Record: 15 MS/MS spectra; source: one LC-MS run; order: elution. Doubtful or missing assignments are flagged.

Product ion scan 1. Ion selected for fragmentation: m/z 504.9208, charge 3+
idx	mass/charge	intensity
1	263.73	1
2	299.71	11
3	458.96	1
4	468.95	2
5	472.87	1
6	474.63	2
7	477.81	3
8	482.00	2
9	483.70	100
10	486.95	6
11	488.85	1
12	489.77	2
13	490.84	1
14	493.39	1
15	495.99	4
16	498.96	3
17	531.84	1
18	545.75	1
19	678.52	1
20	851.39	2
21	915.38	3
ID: [TMT6plex]-RPDGSSFNM[Oxidation]TR
Assignment confidence: probable
Elemental formula: C59[13C]4H102N19[15N]O21S
Monoisotopic mass: 1511.7354 Da
Cleavages seen: 2 of 10
Peak annotations:
ion	m/z
b3^2	299.71
b2	483.70
prec-H2O^3	498.96
y8	915.38

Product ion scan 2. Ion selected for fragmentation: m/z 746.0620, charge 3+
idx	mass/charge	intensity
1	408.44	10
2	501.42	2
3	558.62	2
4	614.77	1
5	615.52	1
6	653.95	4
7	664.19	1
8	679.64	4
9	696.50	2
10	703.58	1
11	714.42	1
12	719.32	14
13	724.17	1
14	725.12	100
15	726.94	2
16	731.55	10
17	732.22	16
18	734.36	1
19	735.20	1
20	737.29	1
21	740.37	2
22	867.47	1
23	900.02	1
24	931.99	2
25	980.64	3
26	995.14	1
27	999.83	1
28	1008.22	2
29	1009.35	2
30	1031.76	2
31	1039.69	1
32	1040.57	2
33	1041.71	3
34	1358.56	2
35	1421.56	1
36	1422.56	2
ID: [TMT6plex]-LK[TMT6plex]DGENLENNM[Oxidation]ESLR
Assignment confidence: probable
Elemental formula: C87[13C]8H160N24[15N]2O33S
Monoisotopic mass: 2235.1571 Da
Cleavages seen: 2 of 14
Peak annotations:
ion	m/z
b3^2	408.44
b8^2	679.64
prec-H2O^3	740.37

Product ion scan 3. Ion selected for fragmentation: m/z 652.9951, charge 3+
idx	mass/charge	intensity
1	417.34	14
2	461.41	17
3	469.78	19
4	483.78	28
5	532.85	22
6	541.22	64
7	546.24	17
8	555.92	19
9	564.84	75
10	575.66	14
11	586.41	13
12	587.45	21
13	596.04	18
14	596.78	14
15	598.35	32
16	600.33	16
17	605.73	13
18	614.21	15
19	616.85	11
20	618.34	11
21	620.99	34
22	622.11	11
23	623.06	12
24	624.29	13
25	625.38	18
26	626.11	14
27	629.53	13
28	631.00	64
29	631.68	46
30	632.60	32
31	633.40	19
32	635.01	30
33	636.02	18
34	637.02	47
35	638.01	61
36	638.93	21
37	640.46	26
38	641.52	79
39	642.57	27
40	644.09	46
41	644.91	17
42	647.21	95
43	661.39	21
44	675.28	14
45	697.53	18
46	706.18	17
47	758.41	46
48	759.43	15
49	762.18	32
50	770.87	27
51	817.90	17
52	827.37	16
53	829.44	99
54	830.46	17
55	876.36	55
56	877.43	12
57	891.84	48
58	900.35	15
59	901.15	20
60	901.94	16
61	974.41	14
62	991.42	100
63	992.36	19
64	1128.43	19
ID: [TMT6plex]-MILGNAHDNSEELER
Assignment confidence: secure
Elemental formula: C78[13C]4H134N23[15N]O29S
Monoisotopic mass: 1955.9574 Da
Cleavages seen: 11 of 14
Peak annotations:
ion	m/z
y3	417.34
b7^2	483.78
b8^2	541.22
y4	546.24
y9^2	564.84
b3	587.45
b9^2	598.35
y10^2	600.33
prec-H2O^3	647.21
y5	675.28
b5	758.41
b5 isotope	759.43
y6	762.18
b12^2	770.87
b13^2	827.37
b6	829.44
b6 isotope	830.46
y7	876.36
y7 isotope	877.43
b14^2	891.84
y8-NH3	974.41
y8	991.42
y8 isotope	992.36
y9	1128.43

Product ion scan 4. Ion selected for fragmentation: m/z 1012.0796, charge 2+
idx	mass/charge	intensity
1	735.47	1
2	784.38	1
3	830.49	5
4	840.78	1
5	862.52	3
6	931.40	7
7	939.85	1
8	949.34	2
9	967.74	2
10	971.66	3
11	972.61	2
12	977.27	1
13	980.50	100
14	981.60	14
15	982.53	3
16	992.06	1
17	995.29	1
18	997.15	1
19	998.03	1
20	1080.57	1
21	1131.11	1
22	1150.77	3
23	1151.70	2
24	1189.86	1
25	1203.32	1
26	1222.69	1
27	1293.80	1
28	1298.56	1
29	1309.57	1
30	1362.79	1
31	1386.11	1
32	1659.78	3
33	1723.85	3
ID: [TMT6plex]-APSM[Oxidation]VAAAVTYSK[TMT6plex]PR
Assignment confidence: uncertain
Peak annotations:
ion	m/z
y5-NH3	862.52
y6	980.50
y6 isotope	981.60
y8	1150.77
y8 isotope	1151.70
a13	1723.85

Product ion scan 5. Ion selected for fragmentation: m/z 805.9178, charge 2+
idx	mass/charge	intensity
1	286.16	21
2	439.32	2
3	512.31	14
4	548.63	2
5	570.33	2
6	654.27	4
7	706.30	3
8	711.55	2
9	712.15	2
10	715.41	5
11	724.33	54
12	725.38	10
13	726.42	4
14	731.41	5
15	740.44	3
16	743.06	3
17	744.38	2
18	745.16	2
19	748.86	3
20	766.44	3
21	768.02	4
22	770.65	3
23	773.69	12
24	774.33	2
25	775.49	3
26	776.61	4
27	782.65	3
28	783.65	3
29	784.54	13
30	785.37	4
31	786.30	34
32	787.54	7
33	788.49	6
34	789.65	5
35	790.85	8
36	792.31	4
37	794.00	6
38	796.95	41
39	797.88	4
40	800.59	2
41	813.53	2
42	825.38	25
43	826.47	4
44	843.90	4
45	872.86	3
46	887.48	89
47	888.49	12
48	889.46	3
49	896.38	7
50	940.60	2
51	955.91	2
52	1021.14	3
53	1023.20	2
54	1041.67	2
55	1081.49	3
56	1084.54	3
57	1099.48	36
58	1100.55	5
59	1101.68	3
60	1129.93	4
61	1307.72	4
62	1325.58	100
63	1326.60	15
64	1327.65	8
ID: [TMT6plex]-ASQAQATPDPEPGL
Assignment confidence: probable
Elemental formula: C66[13C]4H112N17[15N]O25
Monoisotopic mass: 1609.8151 Da
Cleavages seen: 5 of 13
Peak annotations:
ion	m/z
y3	286.16
y5	512.31
b4-NH3	570.33
y7-H2O	706.30
b5	715.41
y7	724.33
y7 isotope	725.38
b6	786.30
prec-H2O^2	796.95
y8	825.38
y8 isotope	826.47
b7	887.48
b7 isotope	888.49
y9	896.38
b9-H2O	1081.49
b9	1099.48
b9 isotope	1100.55
b11-H2O	1307.72
b11	1325.58
b11 isotope	1326.60

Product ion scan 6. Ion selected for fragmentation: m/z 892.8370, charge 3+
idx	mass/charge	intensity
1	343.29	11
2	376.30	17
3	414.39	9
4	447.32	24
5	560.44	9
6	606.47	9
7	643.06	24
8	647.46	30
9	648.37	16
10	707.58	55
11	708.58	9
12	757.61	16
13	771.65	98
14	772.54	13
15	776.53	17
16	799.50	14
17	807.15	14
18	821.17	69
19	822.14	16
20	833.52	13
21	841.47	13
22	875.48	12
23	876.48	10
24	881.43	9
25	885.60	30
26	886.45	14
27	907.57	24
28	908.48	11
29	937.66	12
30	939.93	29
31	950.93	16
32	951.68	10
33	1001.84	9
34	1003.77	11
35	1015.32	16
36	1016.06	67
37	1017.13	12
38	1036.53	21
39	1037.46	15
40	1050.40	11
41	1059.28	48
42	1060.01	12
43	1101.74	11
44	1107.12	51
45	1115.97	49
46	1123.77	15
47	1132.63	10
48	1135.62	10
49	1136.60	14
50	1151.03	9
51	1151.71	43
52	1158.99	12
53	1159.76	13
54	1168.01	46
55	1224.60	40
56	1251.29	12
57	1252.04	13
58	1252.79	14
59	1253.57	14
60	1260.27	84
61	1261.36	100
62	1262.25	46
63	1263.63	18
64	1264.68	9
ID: [TMT6plex]-LAQQEK[TMT6plex]QEQVEMESLAK[TMT6plex]
Assignment confidence: secure
Elemental formula: C107[13C]12H201N26[15N]3O37S
Monoisotopic mass: 2675.4773 Da
Cleavages seen: 13 of 16
Peak annotations:
ion	m/z
b1	343.29
y1	376.30
b2	414.39
y2	447.32
y3	560.44
b7^2	643.06
y4	647.46
y4 isotope	648.37
b8^2	707.58
b9^2	771.65
y5	776.53
b5	799.50
b10^2	821.17
b11^2	885.60
y6	907.57
y6 isotope	908.48
y7	1036.53
y7 isotope	1037.46
b14^2	1059.28
b15^2	1115.97
y8	1135.62
b16^2	1151.03
y16^2	1168.01
y9	1263.63
y9 isotope	1264.68

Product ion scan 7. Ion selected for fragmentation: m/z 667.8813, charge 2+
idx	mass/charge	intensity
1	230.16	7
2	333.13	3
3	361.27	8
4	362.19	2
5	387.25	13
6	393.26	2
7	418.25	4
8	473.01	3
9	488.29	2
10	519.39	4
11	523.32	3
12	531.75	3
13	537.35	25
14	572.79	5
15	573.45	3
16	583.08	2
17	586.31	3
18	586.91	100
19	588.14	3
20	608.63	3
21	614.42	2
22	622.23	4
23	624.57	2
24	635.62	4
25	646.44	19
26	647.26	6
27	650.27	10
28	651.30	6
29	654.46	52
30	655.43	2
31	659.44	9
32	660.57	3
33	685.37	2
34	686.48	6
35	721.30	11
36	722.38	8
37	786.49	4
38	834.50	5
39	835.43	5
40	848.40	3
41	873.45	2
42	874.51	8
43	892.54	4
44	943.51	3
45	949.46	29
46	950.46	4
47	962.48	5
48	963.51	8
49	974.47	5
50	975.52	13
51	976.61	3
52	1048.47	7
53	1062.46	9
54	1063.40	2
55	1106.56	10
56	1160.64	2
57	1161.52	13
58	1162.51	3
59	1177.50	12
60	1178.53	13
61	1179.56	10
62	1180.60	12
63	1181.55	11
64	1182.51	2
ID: [TMT6plex]-MTGMALQVVR
Assignment confidence: probable
Elemental formula: C54[13C]4H104N15[15N]O15S2
Monoisotopic mass: 1333.7413 Da
Cleavages seen: 8 of 9
Peak annotations:
ion	m/z
a1	333.13
b1	361.27
b1 isotope	362.19
b3	519.39
y5	614.42
a4	622.23
b4	650.27
y6	685.37
b5	721.30
b6	834.50
y8	873.45
b7	962.48
y9	974.47
b9	1160.64

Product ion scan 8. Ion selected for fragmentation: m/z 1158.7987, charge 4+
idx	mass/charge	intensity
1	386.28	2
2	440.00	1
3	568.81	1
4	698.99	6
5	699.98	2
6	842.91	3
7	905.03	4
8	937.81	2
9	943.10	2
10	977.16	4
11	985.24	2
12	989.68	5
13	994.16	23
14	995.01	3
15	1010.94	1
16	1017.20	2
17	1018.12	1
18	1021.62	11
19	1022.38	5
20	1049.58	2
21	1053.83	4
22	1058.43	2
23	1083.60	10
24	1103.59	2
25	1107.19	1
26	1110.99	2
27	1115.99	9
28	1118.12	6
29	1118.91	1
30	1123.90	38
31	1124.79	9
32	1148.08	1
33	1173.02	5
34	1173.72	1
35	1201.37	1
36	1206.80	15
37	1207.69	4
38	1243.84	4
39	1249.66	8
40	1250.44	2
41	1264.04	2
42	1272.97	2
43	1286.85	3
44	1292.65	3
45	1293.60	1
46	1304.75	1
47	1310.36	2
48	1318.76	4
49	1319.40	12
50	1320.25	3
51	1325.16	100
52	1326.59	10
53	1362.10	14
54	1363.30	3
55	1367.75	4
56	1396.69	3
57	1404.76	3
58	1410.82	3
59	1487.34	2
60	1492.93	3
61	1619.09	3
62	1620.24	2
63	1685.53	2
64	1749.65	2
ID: [Acetyl]-METEQPEETFPNTETNGEFGK[TMT6plex]RPAEDMEEEQAFK[TMT6plex]R
Assignment confidence: probable
Elemental formula: C192[13C]8H305N49[15N]2O71S2
Monoisotopic mass: 4631.1474 Da
Cleavages seen: 4 of 34
Peak annotations:
ion	m/z
y9^2	698.99
y17^3	842.91
y20^3	943.10
b18^2	1053.83
y25^3	1123.90
y17^2	1264.04
y18-H2O^2	1319.40
y9	1396.69

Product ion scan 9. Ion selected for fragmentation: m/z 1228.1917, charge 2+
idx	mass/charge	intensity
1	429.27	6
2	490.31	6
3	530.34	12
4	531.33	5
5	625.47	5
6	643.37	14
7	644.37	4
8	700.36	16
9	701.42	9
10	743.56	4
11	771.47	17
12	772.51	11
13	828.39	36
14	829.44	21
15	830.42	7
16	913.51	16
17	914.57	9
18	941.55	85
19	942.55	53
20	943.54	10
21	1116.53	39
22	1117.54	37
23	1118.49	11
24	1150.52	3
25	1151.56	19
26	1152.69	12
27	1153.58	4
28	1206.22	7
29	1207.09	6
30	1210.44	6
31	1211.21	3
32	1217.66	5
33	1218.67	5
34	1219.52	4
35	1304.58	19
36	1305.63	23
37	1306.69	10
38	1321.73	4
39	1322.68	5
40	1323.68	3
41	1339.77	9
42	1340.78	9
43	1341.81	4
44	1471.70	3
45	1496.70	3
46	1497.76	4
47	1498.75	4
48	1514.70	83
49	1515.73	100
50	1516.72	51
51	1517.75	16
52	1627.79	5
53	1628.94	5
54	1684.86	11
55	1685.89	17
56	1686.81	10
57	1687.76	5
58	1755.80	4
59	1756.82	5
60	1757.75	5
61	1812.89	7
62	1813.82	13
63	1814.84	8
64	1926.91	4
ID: [TMT6plex]-QATLGAGLPISTPC[Nethylmaleimide]TTVNK[TMT6plex]
Assignment confidence: secure
Elemental formula: C102[13C]8H185N25[15N]2O33S
Monoisotopic mass: 2454.3558 Da
Cleavages seen: 11 of 18
Peak annotations:
ion	m/z
b2	429.27
y2	490.31
b3	530.34
b3 isotope	531.33
b4-H2O	625.47
b4	643.37
b4 isotope	644.37
b5	700.36
b5 isotope	701.42
b6	771.47
b7	828.39
b7 isotope	829.44
a8	913.51
b8	941.55
b8 isotope	942.55
y7	1116.53
b10	1151.56
b10 isotope	1152.69
y8	1217.66
y8 isotope	1218.67
y9	1304.58
b12-H2O	1321.73
b12-NH3	1322.68
b12-NH3 isotope	1323.68
b12	1339.77
y11-H2O	1496.70
y11-NH3	1497.76
y11-NH3 isotope	1498.75
y11	1514.70
y12	1627.79
y12 isotope	1628.94
y13	1684.86
y14	1755.80
y15	1812.89

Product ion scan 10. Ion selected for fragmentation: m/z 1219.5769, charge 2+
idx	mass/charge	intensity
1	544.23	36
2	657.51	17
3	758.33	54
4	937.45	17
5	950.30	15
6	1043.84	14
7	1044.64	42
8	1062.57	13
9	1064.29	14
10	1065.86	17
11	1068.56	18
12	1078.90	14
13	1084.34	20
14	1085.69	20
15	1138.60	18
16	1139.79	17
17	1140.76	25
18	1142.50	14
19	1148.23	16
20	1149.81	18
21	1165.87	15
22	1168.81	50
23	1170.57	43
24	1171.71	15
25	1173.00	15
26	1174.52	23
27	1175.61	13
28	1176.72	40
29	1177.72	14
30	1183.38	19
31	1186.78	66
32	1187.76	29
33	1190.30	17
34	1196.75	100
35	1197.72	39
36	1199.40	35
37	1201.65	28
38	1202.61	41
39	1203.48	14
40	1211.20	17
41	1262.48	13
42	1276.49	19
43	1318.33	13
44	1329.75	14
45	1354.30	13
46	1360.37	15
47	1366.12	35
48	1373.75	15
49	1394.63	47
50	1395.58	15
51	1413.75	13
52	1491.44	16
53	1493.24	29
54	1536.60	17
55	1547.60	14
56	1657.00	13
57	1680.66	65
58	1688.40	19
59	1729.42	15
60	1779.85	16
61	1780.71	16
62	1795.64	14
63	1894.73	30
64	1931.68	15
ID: [TMT6plex]-AQDVDATNPNYEIMC[Nethylmaleimide]MIR
Assignment confidence: probable
Elemental formula: C100[13C]4H165N26[15N]O34S3
Monoisotopic mass: 2437.1279 Da
Cleavages seen: 6 of 17
Peak annotations:
ion	m/z
b3	544.23
b5	758.33
b8	1044.64
y8	1183.38
y10	1394.63
y10 isotope	1395.58
b12	1547.60
y13	1680.66
y14	1795.64
y15	1894.73

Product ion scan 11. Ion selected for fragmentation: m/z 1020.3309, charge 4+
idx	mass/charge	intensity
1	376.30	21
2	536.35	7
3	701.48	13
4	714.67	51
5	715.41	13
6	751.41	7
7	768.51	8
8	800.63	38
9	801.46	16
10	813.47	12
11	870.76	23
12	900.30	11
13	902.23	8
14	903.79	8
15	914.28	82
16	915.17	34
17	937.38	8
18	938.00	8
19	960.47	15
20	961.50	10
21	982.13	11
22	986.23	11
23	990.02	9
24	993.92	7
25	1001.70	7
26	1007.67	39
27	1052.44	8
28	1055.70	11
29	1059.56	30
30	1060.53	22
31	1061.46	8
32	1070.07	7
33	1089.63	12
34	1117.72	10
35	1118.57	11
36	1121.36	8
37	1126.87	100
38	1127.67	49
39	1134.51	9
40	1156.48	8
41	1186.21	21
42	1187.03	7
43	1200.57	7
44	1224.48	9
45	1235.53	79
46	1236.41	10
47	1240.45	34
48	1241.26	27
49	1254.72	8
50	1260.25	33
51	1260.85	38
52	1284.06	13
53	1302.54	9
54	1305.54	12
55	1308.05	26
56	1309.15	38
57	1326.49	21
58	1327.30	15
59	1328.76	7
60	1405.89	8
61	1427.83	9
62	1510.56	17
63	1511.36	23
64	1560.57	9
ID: [TMT6plex]-APNTSLFVPLTVK[TMT6plex]PQGPSADGDVGAELTRPLDK[TMT6plex]
Assignment confidence: secure
Elemental formula: C174[13C]12H304N43[15N]3O55
Monoisotopic mass: 4077.2719 Da
Cleavages seen: 14 of 32
Peak annotations:
ion	m/z
y1	376.30
y7^2	536.35
y4	701.48
y11^2	714.67
y20^3	751.41
y13^2	800.63
b6	813.47
y21^3	870.76
y22^3	903.79
b13^2	914.28
b7	960.47
b7 isotope	961.50
y25^3	1007.67
b8	1059.56
b8 isotope	1060.53
y27^3	1089.63
y20-H2O^2	1117.72
y20^2 or b29^3	1126.87
b9	1156.48
y8	1200.57
b20^2	1240.45
y9-NH3	1254.72
y21^2	1305.54
b22^2	1326.49
y10	1328.76
y11	1427.83
y25^2	1510.56

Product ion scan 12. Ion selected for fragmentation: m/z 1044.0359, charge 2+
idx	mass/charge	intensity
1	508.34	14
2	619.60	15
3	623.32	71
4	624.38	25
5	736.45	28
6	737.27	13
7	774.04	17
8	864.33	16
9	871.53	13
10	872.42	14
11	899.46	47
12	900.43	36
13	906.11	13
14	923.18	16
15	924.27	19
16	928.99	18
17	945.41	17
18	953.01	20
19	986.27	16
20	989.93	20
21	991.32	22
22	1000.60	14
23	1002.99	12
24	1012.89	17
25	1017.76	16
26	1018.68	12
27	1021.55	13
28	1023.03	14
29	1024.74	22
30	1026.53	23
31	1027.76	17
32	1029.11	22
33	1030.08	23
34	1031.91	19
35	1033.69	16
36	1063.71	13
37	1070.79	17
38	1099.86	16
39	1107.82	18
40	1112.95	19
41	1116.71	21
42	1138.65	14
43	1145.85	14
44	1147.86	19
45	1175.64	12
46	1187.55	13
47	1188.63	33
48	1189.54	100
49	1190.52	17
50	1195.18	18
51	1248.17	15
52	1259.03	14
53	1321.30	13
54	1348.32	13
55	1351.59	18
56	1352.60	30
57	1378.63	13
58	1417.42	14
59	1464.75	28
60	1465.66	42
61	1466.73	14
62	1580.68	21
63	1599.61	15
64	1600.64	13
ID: [TMT6plex]-FMDLYPC[Nethylmaleimide]SASELK[TMT6plex]
Assignment confidence: probable
Elemental formula: C89[13C]8H149N17[15N]2O27S2
Monoisotopic mass: 2086.0521 Da
Cleavages seen: 4 of 12
Peak annotations:
ion	m/z
b2	508.34
b3	623.32
b3 isotope	624.38
b4	736.45
b4 isotope	737.27
a5	871.53
b5	899.46
y8	1188.63
y9	1351.59
y10	1464.75
b11-H2O	1580.68

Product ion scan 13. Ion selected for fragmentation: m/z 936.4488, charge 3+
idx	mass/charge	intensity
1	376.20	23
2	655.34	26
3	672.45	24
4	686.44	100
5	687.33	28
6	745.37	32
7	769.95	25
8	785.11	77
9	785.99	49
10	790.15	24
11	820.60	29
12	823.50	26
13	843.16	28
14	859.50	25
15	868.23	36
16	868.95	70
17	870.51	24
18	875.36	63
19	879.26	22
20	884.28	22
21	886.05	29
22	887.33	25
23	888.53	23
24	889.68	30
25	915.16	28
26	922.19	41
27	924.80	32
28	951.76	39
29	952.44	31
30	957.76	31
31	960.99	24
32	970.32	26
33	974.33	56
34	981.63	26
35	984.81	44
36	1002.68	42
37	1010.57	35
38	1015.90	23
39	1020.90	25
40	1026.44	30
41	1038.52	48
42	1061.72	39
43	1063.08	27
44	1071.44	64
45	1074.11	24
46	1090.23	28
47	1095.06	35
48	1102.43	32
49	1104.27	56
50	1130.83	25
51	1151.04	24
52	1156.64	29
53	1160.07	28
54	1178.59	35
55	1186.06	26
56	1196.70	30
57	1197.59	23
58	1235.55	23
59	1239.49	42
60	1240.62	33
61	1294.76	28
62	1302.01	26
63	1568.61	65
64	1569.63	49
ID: [TMT6plex]-MPEVPGLQSAPSC[Nethylmaleimide]WTTLC[Nethylmaleimide]HDR
Assignment confidence: probable
Elemental formula: C119[13C]4H188N31[15N]O37S3
Monoisotopic mass: 2806.3080 Da
Cleavages seen: 8 of 20
Peak annotations:
ion	m/z
y4	655.34
b4	686.44
b4 isotope	687.33
y11^2	785.11
y12^2	820.60
b15-H2O^2	960.99
y7	970.32
y15^2	984.81
b16^2	1020.90
y17^2	1061.72
y8	1156.64
b10	1239.49
b10 isotope	1240.62
y11	1568.61
y11 isotope	1569.63

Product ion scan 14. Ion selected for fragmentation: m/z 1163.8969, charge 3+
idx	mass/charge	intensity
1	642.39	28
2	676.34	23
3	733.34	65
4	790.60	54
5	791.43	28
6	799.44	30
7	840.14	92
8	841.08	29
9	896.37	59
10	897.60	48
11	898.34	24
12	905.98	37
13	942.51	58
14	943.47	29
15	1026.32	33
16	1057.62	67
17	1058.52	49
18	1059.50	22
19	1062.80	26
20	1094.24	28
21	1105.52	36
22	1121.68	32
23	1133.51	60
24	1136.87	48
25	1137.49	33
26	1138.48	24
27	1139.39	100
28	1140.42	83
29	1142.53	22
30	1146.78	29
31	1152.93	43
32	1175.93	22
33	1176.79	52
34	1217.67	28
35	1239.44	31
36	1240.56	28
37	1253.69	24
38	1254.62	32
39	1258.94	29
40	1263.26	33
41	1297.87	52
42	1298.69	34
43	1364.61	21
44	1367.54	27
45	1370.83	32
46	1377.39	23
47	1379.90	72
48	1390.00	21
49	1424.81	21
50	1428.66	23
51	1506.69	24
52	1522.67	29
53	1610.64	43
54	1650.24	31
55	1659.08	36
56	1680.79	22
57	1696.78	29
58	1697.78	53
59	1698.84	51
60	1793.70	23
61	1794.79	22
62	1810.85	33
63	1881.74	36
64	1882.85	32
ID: [TMT6plex]-EALVNWDPVDQTVLANEQVNEYGC[Nethylmaleimide]SWR
Assignment confidence: probable
Elemental formula: C151[13C]4H230N39[15N]O50S
Monoisotopic mass: 3488.6510 Da
Cleavages seen: 12 of 26
Peak annotations:
ion	m/z
b4	642.39
y4	676.34
y5	733.34
y6	896.37
b14^2	905.98
b6	942.51
b6 isotope	943.47
b7	1057.62
b7 isotope	1058.52
b17^2	1062.80
y8	1139.39
y8 isotope	1140.42
b19^2	1175.93
b9	1253.69
b21^2	1297.87
y22^2	1367.54
y23^2	1424.81
y13	1680.79
b13	1696.78
y14	1793.70
y14 isotope	1794.79

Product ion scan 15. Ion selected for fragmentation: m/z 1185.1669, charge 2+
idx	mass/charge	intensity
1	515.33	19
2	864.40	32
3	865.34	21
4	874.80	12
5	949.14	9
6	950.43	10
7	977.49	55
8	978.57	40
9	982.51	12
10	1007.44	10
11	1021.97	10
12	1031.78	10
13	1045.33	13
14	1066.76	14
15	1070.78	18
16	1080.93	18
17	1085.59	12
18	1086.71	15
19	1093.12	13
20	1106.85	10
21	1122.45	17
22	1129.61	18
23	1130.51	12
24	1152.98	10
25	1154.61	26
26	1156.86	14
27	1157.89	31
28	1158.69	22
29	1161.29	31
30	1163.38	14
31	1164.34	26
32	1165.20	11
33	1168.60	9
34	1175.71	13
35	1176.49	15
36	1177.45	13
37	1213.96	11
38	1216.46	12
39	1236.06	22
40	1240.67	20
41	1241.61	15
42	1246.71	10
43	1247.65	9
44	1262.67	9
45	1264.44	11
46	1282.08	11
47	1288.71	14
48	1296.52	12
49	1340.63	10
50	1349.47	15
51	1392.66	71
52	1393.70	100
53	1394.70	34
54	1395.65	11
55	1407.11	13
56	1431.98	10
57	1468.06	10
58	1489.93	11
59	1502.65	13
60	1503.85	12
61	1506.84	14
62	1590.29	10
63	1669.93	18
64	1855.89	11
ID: [TMT6plex]-LGDSVYLPPEAFTFNIK[TMT6plex]
Assignment confidence: uncertain
Peak annotations:
ion	m/z
b3	515.33
b6	864.40
b6 isotope	865.34
b7	977.49
b7 isotope	978.57
y10	1392.66

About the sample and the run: Species sampled: Mus musculus. Digest: trypsin. Spectra were acquired by CID fragmentation; the instrument was LTQ Orbitrap Velos. Fragment m/z values are accurate only to about 0.5.